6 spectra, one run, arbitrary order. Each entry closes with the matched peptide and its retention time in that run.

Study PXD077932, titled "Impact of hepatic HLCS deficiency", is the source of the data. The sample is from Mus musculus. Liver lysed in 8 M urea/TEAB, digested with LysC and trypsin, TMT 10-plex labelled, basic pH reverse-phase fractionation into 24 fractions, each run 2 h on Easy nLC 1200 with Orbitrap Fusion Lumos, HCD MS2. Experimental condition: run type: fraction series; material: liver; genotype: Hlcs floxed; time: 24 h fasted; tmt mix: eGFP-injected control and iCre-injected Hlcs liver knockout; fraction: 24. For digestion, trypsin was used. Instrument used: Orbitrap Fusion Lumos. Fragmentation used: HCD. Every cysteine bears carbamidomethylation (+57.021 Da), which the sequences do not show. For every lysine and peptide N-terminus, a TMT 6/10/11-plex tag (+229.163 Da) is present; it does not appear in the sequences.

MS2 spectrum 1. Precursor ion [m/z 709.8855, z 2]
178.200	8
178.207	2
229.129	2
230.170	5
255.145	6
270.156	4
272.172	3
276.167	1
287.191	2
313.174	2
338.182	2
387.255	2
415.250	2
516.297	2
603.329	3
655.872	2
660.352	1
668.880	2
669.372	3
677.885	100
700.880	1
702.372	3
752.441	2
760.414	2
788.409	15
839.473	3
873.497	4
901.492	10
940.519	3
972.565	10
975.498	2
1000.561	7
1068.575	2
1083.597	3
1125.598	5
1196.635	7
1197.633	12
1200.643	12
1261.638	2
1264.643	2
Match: GQTSGQIVM(ox)PR
Est. probability: 0.99
Fragment ions: 230.17 cleaved tag, 255.15 y2-NH3, 272.17 y2, 287.19 b1, 387.26 a2, 415.25 b2, 516.30 b3, 603.33 b4, 660.35 b5, 677.89 prec-CH4SO 2+, 700.88 prec-H2O 2+, 752.44 y7-CH4SO, 760.41 a6, 788.41 b6, 839.47 y8-CH4SO, 873.50 a7, 901.49 b7, 940.52 y9-CH4SO, 972.57 a8, 1000.56 b8, 1068.58 y10-CH4SO, 1083.60 b9-CH4SO
Recorded at 27.8 min

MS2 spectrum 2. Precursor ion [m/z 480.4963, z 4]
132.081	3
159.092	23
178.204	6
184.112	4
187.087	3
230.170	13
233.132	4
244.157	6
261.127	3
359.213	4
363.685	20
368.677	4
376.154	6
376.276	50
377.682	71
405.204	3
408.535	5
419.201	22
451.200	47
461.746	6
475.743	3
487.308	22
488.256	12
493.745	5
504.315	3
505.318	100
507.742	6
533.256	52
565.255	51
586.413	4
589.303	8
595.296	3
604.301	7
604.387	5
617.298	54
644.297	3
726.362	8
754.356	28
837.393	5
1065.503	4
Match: EEEHM(ox)IDWVEK
Est. probability: 0.99
Fragment ions: 159.09 immonium W, 230.17 cleaved tag, 233.13 M(ox)I-CO internal, 244.16 y2-H2O 2+, 261.13 M(ox)I internal, 359.21 b1, 368.68 b4-H2O 2+, 376.15 M(ox)ID internal, 376.28 y1, 377.68 b4 2+, 451.20 b5 2+, 487.31 y2-H2O, 488.26 b2, 505.32 y2, 507.74 b6 2+, 565.26 b7 2+, 589.30 a3, 604.39 y3, 617.30 b3, 726.36 a4, 754.36 b4, 837.39 b5-CH4SO, 1065.50 b7-CH4SO
Recorded at 52.8 min

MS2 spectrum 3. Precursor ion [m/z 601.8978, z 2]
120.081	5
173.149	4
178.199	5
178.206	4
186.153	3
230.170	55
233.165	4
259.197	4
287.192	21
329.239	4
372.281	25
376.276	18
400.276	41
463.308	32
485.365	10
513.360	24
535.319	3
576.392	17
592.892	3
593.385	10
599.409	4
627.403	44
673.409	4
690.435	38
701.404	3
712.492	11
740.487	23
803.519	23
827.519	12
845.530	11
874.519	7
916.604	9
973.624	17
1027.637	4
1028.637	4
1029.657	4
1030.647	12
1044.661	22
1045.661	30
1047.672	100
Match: GLINLSK
Est. probability: 0.99
Fragment ions: 230.17 cleaved tag, 259.20 a1, 287.19 b1, 372.28 a2, 376.28 y1, 400.28 b2, 463.31 y2, 485.37 a3, 513.36 b3, 576.39 y3, 592.89 prec-H2O 2+, 593.39 prec-NH3 2+, 599.41 a4, 627.40 b4, 673.41 y4-NH3, 690.44 y4, 712.49 a5, 740.49 b5, 803.52 y5, 827.52 b6, 916.60 y6
Recorded at 57.4 min

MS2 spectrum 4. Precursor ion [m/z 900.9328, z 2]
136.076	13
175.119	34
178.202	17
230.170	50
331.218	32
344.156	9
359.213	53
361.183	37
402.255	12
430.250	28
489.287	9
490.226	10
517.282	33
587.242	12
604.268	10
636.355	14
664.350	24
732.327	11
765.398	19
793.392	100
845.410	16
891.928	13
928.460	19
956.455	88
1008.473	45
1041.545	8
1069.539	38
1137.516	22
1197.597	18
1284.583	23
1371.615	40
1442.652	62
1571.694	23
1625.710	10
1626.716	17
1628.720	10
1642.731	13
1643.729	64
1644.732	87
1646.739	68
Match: EASFEYLQNEGER
Est. probability: 0.99
Fragment ions: 136.08 immonium Y, 175.12 y1, 230.17 cleaved tag, 331.22 a1, 344.16 y3-NH3, 359.21 b1, 361.18 y3, 402.26 a2, 430.25 b2, 489.29 a3, 490.23 y4, 517.28 b3, 587.24 y5-NH3, 604.27 y5, 636.36 a4, 664.35 b4, 732.33 y6, 765.40 a5, 793.39 b5, 845.41 y7, 891.93 prec-H2O 2+, 928.46 a6, 956.46 b6, 1008.47 y8, 1041.55 a7, 1069.54 b7, 1137.52 y9, 1197.60 b8, 1284.58 y10, 1371.62 y11, 1442.65 y12
Recorded at 55.0 min

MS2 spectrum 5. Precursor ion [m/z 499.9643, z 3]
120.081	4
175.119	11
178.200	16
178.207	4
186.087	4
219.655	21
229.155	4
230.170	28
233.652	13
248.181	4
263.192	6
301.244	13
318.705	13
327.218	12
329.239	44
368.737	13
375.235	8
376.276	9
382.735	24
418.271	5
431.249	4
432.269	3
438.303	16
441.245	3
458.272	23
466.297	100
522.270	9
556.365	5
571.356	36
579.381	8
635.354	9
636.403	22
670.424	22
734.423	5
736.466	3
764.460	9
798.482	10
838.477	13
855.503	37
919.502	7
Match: VHIGQVIM(ox)SIR
Est. probability: 0.99
Fragment ions: 175.12 y1, 186.09 GQ internal, 230.17 cleaved tag, 233.65 b2 2+, 301.24 a1, 318.71 b4 2+, 329.24 b1, 375.24 y3, 382.74 b5 2+, 432.27 b6 2+, 438.30 a2, 458.27 y4-CH4SO, 466.30 b2, 522.27 y4, 571.36 y5-CH4SO, 579.38 b3, 635.35 y5, 636.40 b4, 670.42 y6-CH4SO, 734.42 y6, 736.47 a5, 764.46 b5, 798.48 y7-CH4SO, 855.50 y8-CH4SO, 919.50 y8
Recorded at 58.2 min

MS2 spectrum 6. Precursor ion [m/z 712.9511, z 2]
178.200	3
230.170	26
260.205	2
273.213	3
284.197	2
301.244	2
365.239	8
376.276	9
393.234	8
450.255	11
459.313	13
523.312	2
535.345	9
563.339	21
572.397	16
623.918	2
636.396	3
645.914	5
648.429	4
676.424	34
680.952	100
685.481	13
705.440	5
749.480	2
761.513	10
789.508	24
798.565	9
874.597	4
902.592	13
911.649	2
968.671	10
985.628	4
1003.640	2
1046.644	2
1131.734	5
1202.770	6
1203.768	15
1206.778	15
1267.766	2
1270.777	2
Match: YGLLILM(ox)K
Est. probability: 0.99
Fragment ions: 230.17 cleaved tag, 284.20 GLL internal, 365.24 a1, 376.28 y1, 393.23 b1, 450.26 b2, 459.31 y2-CH4SO, 523.31 y2, 535.35 a3, 563.34 b3, 572.40 y3-CH4SO, 636.40 y3, 648.43 a4, 676.42 b4, 680.95 prec-CH4SO 2+, 685.48 y4-CH4SO, 749.48 y4, 761.51 a5, 789.51 b5, 798.57 y5-CH4SO, 874.60 a6, 902.59 b6, 911.65 y6-CH4SO, 968.67 y7-CH4SO, 985.63 b7-CH4SO
Recorded at 68.0 min